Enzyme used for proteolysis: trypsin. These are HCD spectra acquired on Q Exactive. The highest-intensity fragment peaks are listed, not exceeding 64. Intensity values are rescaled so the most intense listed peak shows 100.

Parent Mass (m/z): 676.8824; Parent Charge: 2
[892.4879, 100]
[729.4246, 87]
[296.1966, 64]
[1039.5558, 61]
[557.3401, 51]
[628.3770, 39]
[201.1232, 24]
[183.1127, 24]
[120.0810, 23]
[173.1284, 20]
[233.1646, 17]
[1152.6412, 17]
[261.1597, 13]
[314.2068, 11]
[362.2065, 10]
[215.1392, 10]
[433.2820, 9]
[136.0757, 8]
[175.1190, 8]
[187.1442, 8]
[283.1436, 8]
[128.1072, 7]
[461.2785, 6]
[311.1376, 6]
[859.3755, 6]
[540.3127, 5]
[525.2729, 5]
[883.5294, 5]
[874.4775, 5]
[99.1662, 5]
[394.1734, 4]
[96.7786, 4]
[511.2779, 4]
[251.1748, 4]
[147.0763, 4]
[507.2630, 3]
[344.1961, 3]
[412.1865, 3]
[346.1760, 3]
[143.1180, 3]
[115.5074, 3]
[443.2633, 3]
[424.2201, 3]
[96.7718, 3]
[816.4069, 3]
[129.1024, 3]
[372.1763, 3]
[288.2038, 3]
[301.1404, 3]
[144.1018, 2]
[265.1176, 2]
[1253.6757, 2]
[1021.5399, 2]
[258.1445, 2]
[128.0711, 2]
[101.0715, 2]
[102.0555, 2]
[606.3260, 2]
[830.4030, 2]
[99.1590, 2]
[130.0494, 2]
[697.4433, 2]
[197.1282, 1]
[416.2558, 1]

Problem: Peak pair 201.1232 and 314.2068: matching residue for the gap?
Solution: Taking the difference yields 113.0836, in agreement with leucine or isoleucine (L/I), residue mass 113.0841.

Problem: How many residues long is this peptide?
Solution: Residue count: 12.

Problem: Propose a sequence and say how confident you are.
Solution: VTIFYTAPTAIR
Posterior probability: 99%

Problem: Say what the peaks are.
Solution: 120.0810 Imm-F, 136.0757 Imm-Y, 173.1284 a2, 175.1190 y1, 183.1127 b2-H2O, 187.1442 int. TI-CO, 197.1282 int. TI-H2O, 201.1232 b2, 215.1392 int. TI, 233.1646 int. IF-CO, 261.1597 int. IF, 265.1176 int. YT, 283.1436 int. FY-CO, 288.2038 y2, 296.1966 b3-H2O, 311.1376 int. FY, 314.2068 b3, 344.1961 int. TIF-H2O, 362.2065 int. TIF, 394.1734 int. FYT-H2O, 412.1865 int. FYT, 424.2201 int. IFY, 433.2820 a4, 443.2633 b4-H2O, 461.2785 b4, 511.2779 y9-H2O^2, 525.2729 int. TIFY, 540.3127 y5-NH3, 557.3401 y5, 606.3260 b5-H2O, 628.3770 y6, 729.4246 y7, 874.4775 y8-H2O, 892.4879 y8, 1021.5399 y9-H2O, 1039.5558 y9, 1152.6412 y10

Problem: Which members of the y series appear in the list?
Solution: y1, y2, y5, y6, y7, y8, y9 and y10.

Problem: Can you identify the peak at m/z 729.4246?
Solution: At m/z 729.4246: y7, corresponding to the last 7 residues (TAPTAIR), charge 1+.